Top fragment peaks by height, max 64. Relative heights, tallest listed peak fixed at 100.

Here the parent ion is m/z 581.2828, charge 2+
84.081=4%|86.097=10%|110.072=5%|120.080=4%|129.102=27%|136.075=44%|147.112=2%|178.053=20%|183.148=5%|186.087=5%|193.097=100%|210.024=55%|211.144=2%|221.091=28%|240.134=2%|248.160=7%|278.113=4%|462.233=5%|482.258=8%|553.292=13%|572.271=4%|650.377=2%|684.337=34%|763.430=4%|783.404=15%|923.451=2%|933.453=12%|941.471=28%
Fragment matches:
- K-NH3 immonium, 84.081
- F immonium, 120.080
- y1-H2O+, 129.102
- Y immonium, 136.075
- y1+, 147.112
- a2+, 193.097
- b2+, 221.091
- y2+, 248.160
- b3+, 278.113
- y9-H2O++, 462.233
- y4+, 482.258
- y5+, 553.292
- p-H2O++, 572.271
- y6+, 684.337
- y7+, 783.404
- y9+, 941.471
Proposed peptide: GYGTVMASFTK 0.99
PTMs: none
Monoisotopic mass: 1160.5536 Da
Precursor error: -2.2 ppm
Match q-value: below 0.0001

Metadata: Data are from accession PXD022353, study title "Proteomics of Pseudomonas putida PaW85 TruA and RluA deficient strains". This sample is of Pseudomonas putida KT2440 origin. The sample: strain: PaW85 (KT2440 isogenic); material: whole cells; genotype: truA deletion; medium: M9 glucose + casamino acids; time: mid-log phase. Digestion of the proteins employed trypsin. The peptides were measured on LTQ Orbitrap XL.